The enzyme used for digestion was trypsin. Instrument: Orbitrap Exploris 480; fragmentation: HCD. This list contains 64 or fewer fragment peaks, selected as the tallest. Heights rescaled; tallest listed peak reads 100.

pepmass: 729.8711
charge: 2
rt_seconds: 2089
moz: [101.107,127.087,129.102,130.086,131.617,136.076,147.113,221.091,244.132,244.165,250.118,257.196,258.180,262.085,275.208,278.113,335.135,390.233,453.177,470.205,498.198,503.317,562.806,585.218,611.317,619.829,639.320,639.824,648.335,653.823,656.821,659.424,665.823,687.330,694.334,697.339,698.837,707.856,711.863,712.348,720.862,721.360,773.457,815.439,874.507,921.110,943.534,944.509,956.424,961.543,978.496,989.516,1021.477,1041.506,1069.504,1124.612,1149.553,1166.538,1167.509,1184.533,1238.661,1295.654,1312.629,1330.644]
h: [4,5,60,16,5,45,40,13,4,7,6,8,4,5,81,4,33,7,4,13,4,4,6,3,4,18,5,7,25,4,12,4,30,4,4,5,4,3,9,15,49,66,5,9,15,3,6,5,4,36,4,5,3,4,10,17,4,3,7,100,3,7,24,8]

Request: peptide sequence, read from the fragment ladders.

Neutral mass 1457.728 Da (precursor m/z 729.8711, 2+).

Stepping through the y ions from the C-terminus, beginning from water plus a proton (19.018):
y1 147.113: +128.095 = K
y2 275.208: +128.095 = K
y3 390.233: +115.025 = D
y4 503.317: +113.084 = L/I
y5 659.424: +156.107 = R
y6 773.457: +114.033 = N
y7 874.507: +101.050 = T
y8 961.543: +87.036 = S
y9 1124.612: +163.069 = Y
y10 1238.661: +114.049 = N
Subtracting the last y ion from MH+: 220.07 = possibly G + Y

Beginning at a proton (1.007), read the b ions from the N-terminus:
b2 221.091: +220.084 = possibly G + Y
b3 335.135: +114.044 = N
b4 498.198: +163.063 = Y
b? 956.424: +458.226 = an unassigned stretch
b? 1069.504: +113.080 = L/I
b? 1184.533: +115.029 = D
b? 1312.629: +128.096 = K
MH+ less water exceeds the last b ion by 128.10, corresponding to K

Together the steps give {220.084}NYSTNRLDKK, with each open stretch written as its mass. Read L as L or I.

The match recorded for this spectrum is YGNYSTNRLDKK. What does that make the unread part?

220.084 = YG (calculated 220.085)
Whole peptide: calculated 1457.726 Da, measured 1457.728.

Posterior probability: 99%
Labelled peaks:
y1 +K 147.113
y2 +K 275.208
y3 +D 390.233
y4 +L 503.317
y5 +R 659.424
y6 +N 773.457
y7 +T 874.507
y8 +S 961.543
y9 +Y 1124.612
y9^2 562.806
y10 +N 1238.661
y10^2 619.829
y11 +G 1295.654
y11^2 648.335
b2 +YG 221.091
b3 +N 335.135
b4 +Y 498.198
b8 956.424
b9 +L 1069.504
b10 +D 1184.533
b11 +K 1312.629
b11^2 656.821
y1-H2O 129.102
y1-NH3 130.086
y2-H2O 257.196
y2-NH3 258.180
y8-H2O 943.534
y8-NH3 944.509
y10-NH3^2 611.317
y11-NH3^2 639.824
b8-NH3^2 470.205
b10-H2O 1166.538
b10-NH3 1167.509
a9 1041.506
prec-H2O^2 720.862
prec-NH3^2 721.360
internal-DK 244.132
internal-NY-CO 250.118
internal-NY 278.113
K immonium 101.107
Y immonium 136.076